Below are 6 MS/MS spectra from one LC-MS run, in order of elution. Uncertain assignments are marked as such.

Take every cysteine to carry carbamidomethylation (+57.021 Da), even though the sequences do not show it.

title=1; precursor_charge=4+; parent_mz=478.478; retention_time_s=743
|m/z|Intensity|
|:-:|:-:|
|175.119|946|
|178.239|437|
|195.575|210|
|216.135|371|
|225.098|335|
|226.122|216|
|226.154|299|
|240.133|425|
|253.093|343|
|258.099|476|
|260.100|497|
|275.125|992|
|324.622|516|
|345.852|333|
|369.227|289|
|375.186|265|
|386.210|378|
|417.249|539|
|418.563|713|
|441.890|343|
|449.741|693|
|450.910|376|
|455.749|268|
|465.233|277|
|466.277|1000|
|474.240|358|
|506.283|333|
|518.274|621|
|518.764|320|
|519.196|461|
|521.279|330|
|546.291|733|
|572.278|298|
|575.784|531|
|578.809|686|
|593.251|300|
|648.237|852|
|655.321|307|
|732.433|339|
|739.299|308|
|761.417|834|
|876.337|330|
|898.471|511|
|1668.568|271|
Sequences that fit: {"HHEDEIDHHSKEIER": "90%"}
PTMs: none
Peaks accounted for: b2 at 275.125, y1 at 175.119, b5 at 648.237, y6 at 761.417, y4 at 546.291, y7 2+ at 449.741, y8 2+ at 518.274, y3 at 417.249, y9 2+ at 575.784, b5 2+ at 324.622, y7 at 898.471, b4 2+ at 260.100, b4 at 519.196, internal-SK at 216.135, internal-DH at 253.093, internal-HS at 225.098, y8 3+ at 345.852

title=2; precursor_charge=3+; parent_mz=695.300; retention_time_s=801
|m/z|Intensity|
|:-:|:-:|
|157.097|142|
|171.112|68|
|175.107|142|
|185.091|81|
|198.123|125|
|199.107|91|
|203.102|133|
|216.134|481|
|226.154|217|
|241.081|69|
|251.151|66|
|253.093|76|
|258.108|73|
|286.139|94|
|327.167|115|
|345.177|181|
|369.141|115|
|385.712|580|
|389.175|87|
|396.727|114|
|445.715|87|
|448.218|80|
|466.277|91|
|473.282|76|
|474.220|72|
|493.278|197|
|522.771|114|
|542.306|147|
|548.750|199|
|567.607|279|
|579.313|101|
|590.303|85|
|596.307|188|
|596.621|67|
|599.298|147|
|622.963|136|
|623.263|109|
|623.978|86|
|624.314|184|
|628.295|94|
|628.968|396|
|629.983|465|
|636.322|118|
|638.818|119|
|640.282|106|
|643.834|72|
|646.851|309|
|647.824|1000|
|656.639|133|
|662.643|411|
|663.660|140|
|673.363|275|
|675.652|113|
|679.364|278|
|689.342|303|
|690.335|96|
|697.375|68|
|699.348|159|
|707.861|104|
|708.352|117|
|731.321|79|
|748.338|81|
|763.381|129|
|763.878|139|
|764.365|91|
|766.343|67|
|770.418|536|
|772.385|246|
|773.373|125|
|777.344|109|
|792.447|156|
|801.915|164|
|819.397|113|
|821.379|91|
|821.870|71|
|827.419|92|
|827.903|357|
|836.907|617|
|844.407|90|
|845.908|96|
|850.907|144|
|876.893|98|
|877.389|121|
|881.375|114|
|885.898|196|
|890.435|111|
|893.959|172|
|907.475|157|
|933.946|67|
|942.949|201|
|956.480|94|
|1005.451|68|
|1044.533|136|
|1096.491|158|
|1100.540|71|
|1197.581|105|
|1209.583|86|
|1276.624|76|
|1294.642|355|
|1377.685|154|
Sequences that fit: {"SKEEQELHDIHS[+79.9663]T[+79.9663]RSK": "90%", "SKEEQELHDIHS[+79.9663]TRS[+79.9663]K": "10%"}
PTMs: phosphorylation on S12 and phosphorylation on T13
Peaks accounted for under the best match: b2 at 216.134, prec-H3PO4 3+ at 662.643, b9 2+ at 548.750, y14-H3PO4 2+ at 885.898, b3 at 345.177, b9 at 1096.491, b2-H2O at 198.123, b14-H3PO4 2+ isotope at 877.389, b3-H2O at 327.167, y6-H3PO4 at 777.344, y5-H3PO4 at 640.282, b14-H3PO4 2+ at 876.893, b2-NH3 at 199.107, y13-H3PO4 2+ at 821.379, b7 at 844.407, y7-H3PO4 2+ at 445.715, y6-H3PO4 2+ at 389.175, b10 at 1209.583, b6 at 731.321, y4-H3PO4 at 473.282, b4 at 474.220, y8-H3PO4 at 1005.451

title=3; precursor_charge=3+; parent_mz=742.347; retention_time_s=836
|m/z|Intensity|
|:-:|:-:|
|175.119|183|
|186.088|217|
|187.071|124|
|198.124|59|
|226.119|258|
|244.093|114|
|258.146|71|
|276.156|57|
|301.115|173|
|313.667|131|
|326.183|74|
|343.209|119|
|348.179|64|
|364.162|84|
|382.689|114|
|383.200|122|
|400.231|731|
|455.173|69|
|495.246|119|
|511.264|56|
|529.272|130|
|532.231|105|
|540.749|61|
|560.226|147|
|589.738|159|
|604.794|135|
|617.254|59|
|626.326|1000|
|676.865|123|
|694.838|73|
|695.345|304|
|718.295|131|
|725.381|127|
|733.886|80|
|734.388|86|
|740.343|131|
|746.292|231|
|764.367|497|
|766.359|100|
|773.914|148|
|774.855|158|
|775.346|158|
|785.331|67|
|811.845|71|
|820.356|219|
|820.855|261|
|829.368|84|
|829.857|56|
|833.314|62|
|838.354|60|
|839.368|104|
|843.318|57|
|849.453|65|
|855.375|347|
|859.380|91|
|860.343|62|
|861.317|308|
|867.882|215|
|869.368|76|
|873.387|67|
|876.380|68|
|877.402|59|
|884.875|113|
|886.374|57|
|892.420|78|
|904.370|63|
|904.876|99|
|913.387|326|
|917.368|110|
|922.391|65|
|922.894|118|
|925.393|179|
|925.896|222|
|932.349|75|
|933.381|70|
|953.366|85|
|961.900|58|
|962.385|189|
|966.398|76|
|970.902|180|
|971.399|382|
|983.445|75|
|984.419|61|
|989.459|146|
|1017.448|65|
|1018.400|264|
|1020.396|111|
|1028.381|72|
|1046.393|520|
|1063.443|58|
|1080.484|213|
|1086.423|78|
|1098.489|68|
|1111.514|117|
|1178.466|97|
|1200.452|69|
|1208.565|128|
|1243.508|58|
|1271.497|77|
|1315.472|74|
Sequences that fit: {"KDEENDSKAPPHELTEEEK": "60%"}
Peaks accounted for: y12-H2O 2+ at 695.345, b2-H2O at 226.119, y10 2+ at 604.794, y10 at 1208.565, y9 at 1111.514, y2-H2O at 258.146, b9 at 1017.448, y7 at 877.402, y2 at 276.156

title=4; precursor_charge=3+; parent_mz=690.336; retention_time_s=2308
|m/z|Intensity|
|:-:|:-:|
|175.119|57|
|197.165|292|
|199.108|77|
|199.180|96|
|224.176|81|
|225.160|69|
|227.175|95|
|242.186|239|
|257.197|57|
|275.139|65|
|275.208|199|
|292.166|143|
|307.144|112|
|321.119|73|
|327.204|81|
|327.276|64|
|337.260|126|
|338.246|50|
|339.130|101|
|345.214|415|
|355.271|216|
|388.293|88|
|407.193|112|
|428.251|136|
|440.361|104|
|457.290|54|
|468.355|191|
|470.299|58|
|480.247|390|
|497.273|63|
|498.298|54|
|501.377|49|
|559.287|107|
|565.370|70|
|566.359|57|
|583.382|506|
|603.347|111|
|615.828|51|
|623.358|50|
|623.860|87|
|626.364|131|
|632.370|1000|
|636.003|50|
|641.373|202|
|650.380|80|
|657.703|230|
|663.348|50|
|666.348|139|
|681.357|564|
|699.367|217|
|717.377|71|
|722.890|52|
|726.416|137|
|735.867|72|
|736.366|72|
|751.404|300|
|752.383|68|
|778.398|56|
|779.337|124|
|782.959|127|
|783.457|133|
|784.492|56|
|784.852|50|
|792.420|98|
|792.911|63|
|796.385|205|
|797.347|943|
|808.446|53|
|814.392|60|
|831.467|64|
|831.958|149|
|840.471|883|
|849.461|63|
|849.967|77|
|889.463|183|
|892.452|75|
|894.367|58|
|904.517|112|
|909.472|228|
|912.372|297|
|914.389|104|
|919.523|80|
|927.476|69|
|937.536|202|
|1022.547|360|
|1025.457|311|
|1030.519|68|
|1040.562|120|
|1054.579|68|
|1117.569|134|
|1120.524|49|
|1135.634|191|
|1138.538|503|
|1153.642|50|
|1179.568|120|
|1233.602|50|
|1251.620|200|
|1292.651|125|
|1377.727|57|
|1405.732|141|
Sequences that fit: {"EGST[+79.9663]LGLTISGGTDKDGKPR": "75%", "EGS[+79.9663]TLGLTISGGTDKDGKPR": "15%"}
Peaks accounted for under the best match: y15 2+ at 751.404, y17-H2O 2+ at 889.463, y13 2+ at 666.348, y11 at 1117.569, y11 2+ at 559.287, y17-H3PO4 2+ isotope at 849.967, y10 at 1030.519, y17-H3PO4 2+ at 849.461, y1 at 175.119, y4 at 457.290, y14 2+ at 722.890, y12 2+ at 615.828

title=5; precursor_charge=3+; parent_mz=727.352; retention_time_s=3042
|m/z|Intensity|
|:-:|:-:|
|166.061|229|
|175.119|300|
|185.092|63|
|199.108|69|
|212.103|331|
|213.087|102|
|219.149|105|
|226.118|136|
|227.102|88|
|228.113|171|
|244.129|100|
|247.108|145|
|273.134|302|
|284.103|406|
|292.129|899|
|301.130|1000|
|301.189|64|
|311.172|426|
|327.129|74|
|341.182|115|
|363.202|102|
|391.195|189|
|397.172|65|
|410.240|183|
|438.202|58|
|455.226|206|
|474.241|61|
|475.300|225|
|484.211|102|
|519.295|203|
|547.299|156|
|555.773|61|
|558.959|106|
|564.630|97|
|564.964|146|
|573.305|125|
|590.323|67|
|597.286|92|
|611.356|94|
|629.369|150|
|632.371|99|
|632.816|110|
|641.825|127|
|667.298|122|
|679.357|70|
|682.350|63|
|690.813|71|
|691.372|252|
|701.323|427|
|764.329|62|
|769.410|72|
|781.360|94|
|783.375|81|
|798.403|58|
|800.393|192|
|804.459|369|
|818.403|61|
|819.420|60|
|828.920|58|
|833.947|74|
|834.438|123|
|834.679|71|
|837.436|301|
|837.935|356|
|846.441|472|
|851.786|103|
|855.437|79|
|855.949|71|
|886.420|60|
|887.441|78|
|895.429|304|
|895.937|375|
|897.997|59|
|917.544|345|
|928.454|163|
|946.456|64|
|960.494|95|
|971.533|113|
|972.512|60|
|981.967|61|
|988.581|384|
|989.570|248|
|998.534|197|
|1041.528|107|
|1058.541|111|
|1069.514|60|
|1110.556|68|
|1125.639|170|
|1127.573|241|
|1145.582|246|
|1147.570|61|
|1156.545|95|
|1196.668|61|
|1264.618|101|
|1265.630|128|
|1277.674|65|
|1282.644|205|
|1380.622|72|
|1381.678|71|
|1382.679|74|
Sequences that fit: {"SGFVPNVVHSS[+79.9663]EEVIKSER": "80%", "SGFVPNVVHS[+79.9663]SEEVIKSER": "20%"}
Peaks accounted for under the best match: b3 at 292.129, b16-H3PO4 2+ at 846.441, internal-VPN at 311.172, b16 2+ isotope at 895.937, b16 2+ at 895.429, y1 at 175.119, y10-H3PO4 at 1145.582, y11-H3PO4 at 1282.644, y4 at 519.295, b4 at 391.195, internal-VPNV at 410.240, internal-PNVVH at 547.299, y11-H3PO4 2+ at 641.825, y9-H3PO4 at 1058.541, a4 at 363.202, y5 at 632.371, y13-NH3 2+ at 781.360, y11 at 1380.622, y11 2+ at 690.813, b16-H2O 2+ at 886.420, y8-NH3 at 972.512

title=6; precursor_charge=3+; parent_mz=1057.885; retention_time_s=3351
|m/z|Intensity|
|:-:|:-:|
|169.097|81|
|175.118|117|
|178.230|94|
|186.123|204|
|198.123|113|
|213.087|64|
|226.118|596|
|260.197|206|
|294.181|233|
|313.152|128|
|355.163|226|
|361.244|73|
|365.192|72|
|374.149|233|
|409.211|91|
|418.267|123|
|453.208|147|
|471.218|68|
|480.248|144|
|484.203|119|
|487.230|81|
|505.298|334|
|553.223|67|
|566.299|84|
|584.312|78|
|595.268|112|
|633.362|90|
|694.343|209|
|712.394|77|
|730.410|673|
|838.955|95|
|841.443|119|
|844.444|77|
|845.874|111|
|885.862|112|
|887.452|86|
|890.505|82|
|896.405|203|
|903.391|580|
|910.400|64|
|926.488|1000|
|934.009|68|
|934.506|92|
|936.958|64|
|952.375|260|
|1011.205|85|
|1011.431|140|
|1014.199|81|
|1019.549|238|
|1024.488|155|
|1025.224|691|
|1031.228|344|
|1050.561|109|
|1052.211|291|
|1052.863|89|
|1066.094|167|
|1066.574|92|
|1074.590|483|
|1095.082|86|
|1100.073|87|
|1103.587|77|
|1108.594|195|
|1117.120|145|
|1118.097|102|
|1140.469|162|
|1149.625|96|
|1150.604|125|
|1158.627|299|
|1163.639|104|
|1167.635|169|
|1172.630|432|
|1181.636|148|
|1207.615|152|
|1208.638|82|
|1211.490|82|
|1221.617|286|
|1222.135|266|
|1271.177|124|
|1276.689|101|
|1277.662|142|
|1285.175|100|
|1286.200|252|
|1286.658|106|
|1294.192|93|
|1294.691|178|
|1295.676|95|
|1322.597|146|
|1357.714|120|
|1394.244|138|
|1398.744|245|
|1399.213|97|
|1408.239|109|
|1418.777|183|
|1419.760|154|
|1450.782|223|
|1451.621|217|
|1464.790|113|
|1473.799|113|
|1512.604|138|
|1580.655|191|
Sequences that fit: {"MNQLLSRT[+79.9663]PALSPQRPLTTQQPQSGTLK": "80%", "MNQLLS[+79.9663]RTPALSPQRPLTTQQPQSGTLK": "20%"}
Peaks accounted for under the best match: b8-H3PO4 at 926.488, prec-H3PO4 3+ at 1025.224, y7 at 730.410, y20 2+ at 1074.590, b21-H3PO4 2+ at 1172.630, y5 at 505.298, prec-NH3 3+ at 1052.211, b21 2+ at 1221.617, y13 at 1398.744, b3 at 374.149, y2 at 260.197, b20-H3PO4 2+ at 1108.594, b12-H3PO4 at 1294.691, y20-NH3 2+ at 1066.094, y23-H2O 2+ at 1277.662, internal-SPQ at 313.152, y4 at 418.267, y8-NH3 at 841.443, y23 2+ at 1286.658, b23-H3PO4 2+ at 1285.175, y17 2+ isotope at 934.506, y6 at 633.362, b15 2+ at 887.452, y16 2+ at 890.505, y27 3+ at 1014.199, b4 at 487.230, y7-H2O at 712.394, y3 at 361.244, y17 2+ at 934.009, internal-PQSGT at 471.218

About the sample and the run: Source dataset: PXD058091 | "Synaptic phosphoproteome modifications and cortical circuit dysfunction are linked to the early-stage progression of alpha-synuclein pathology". Source species: Mus musculus. Sample conditions: strain: C57; material: sensorimotor cortex homogenate; treatment: alpha-synuclein preformed fibrils; time: 3 months post-injection; extract: phosphopeptide enrichment (PolyMAC). The digestion used trypsin. Recorded with HCD fragmentation (instrument: Orbitrap Fusion Lumos).